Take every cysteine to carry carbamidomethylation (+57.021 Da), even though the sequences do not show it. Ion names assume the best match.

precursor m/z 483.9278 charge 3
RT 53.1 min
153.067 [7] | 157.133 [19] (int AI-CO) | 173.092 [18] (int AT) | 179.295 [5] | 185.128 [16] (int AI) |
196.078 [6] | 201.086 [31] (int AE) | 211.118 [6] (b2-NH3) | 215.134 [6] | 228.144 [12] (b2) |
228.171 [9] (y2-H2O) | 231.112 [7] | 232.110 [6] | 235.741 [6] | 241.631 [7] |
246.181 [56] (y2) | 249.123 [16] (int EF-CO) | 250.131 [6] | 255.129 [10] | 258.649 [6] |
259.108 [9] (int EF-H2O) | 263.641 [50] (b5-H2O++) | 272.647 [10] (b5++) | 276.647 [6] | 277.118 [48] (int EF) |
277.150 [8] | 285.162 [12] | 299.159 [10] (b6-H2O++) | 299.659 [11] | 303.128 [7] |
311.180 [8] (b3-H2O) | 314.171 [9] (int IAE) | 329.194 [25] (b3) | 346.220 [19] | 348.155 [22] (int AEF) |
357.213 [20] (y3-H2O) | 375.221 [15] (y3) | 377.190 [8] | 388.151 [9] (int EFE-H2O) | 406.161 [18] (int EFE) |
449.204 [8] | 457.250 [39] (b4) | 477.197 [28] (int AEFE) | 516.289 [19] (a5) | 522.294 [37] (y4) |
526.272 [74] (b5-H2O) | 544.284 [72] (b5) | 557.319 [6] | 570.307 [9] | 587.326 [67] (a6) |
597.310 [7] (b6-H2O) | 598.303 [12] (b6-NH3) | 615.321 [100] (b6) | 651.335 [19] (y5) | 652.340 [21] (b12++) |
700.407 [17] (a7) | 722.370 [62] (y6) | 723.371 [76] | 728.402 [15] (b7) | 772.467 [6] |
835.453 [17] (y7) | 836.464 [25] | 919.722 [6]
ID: RATQSAIAEFEVK (confidence 0.99)
Elemental formula: C63H104N18O21; Precursor error: -0.5 ppm; Matched intensity: 79%; Species: Cupriavidus metallidurans; Residues whose order the peaks leave open: R1-A2

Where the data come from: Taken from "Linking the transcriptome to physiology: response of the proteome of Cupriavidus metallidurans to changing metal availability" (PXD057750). The material is from Cupriavidus metallidurans CH34. Protease: trypsin. Run on Orbitrap Exploris 480, fragmented with HCD.